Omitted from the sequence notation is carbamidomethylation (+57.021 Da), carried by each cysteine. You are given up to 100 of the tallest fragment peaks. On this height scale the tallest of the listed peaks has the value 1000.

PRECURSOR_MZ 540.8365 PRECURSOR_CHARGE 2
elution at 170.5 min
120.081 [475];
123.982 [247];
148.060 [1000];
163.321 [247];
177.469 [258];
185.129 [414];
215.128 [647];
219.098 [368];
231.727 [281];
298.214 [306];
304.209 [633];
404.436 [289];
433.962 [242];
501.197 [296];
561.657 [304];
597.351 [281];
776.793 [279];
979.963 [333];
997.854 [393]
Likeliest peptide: IALLPLLQAE, probability 80%
Measured neutral mass: 1079.658 Da
Labelled peaks: y(1) 148.060 | b(2) 185.129 | y(2) 219.098 | b(3) 298.214

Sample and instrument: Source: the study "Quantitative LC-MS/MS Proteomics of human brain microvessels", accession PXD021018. Species of origin: Homo sapiens. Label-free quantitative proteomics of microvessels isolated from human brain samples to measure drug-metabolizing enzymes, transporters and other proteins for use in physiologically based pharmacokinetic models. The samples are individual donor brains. Digest: trypsin. Spectra were acquired by HCD fragmentation; the instrument was Q Exactive HF.